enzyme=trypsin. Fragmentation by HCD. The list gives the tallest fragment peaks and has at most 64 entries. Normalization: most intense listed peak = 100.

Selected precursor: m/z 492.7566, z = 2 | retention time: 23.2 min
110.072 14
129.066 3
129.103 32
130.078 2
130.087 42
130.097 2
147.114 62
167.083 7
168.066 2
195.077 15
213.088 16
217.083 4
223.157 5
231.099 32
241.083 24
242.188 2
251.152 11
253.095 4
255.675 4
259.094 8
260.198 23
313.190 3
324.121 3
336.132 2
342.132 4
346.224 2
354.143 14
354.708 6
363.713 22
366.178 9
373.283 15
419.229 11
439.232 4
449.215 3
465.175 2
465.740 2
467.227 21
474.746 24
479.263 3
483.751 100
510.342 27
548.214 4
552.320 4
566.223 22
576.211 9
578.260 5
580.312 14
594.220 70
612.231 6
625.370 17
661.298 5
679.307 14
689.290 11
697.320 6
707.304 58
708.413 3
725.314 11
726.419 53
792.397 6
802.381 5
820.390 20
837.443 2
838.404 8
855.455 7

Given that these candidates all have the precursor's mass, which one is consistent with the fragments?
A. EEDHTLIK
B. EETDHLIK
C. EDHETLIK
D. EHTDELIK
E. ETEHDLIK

B; EETDHLIK. For the b and y ions, the match counts are 10 for A, 14 for B, 7 for C, 7 for D and 10 for E.

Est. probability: 0.99
Fragment matches:
ion	m/z
imm H	110.072
y1-H2O	129.103
y1-NH3	130.087
y1	147.114
internal TD	217.083
internal HL-CO	223.157
a2	231.099
b2-H2O	241.083
y2-H2O	242.188
internal HL	251.152
internal DH	253.095
y4++	255.675
b2	259.094
y2	260.198
y5++	313.190
internal TDH-H2O	336.132
b3-H2O	342.132
internal TDH	354.143
y6-H2O++	354.708
y6++	363.713
internal DHL	366.178
y3	373.283
y7-H2O++	419.229
internal TDHL	467.227
internal DHLI	479.263
p-H2O++	483.751
y4	510.342
b5-H2O	594.220
b5	612.231
y5	625.370
a6	697.320
b6-H2O	707.304
y6-H2O	708.413
b6	725.314
y6	726.419
b7-H2O	820.390
y7-H2O	837.443
b7	838.404
y7	855.455